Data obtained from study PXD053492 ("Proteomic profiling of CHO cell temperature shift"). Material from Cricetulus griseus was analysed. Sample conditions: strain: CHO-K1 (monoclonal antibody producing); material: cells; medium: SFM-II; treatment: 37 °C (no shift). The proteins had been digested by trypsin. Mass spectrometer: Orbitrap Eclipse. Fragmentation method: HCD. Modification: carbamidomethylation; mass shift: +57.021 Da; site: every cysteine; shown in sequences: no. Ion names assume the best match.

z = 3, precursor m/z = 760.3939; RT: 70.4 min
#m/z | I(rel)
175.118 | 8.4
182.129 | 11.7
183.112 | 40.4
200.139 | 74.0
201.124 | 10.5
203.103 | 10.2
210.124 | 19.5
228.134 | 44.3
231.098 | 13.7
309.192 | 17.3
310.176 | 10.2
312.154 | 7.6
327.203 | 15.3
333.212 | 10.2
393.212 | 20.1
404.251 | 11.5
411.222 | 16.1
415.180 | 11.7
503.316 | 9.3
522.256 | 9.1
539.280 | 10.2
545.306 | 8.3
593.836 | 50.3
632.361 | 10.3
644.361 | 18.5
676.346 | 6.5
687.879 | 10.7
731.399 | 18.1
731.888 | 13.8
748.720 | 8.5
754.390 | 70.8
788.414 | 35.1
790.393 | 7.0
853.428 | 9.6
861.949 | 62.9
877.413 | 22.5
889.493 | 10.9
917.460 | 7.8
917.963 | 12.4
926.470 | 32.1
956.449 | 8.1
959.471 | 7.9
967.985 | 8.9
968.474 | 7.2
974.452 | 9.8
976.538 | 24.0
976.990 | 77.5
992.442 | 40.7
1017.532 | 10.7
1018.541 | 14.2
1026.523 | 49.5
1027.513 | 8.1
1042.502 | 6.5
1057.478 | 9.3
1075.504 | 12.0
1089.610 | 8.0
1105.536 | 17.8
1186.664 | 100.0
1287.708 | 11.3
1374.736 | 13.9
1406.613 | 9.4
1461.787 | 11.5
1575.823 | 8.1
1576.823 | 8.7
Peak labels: y11 at 1186.664, y18^2 at 976.990, a2 at 200.139, prec-H2O^3 at 754.390, y16^2 at 861.949, y11^2 at 593.836, y19^2 at 1026.523, b2 at 228.134, internal VT-H2O at 183.112, y15^2 at 788.414, y17^2 at 926.470, y9 at 976.538, b2-H2O at 210.124, y12^2 at 644.361, y14^2 at 731.399, b3-H2O at 309.192, b4-NH3 at 411.222, b3 at 327.203, y13 at 1374.736, internal TE at 231.098, y17-NH3^2 at 917.963, b10-H2O at 1075.504, y4 at 404.251, y14 at 1461.787, y12 at 1287.708, y8 at 889.493, y19-H2O^2 at 1017.532, y13^2 at 687.879, internal VT at 201.124, y6 at 632.361, b5-H2O at 539.280, b3-NH3 at 310.176, y3 at 333.212, internal TE-CO at 203.103, b9-H2O at 974.452, y16-NH3^2 at 853.428, y5 at 503.316, y18-H2O^2 at 967.985, y15 M+1 at 1576.823, y10^2 at 545.306, y15 at 1575.823, y10 at 1089.610, y17-H2O^2 at 917.460, y18-NH3^2 at 968.474
Plausible peptides:
1) QVVTEFNSSTPLSEKEVASVK (99%)
Modified residues: none
Precursor error: -4.1 ppm
Intensity explained: 81%
Cleavages seen: 16 of 20
Order taken from the database: Q1-V2, E14-K15, S19-K21
Apparently also in the isolation window: IGDELDSNMELQR, 2+, precursor 760.35. Ions: y1 at 175.118, b4 at 415.180, y5 at 676.346, y7 at 877.413, y8 at 992.442, y9 at 1105.536, y12 at 1406.613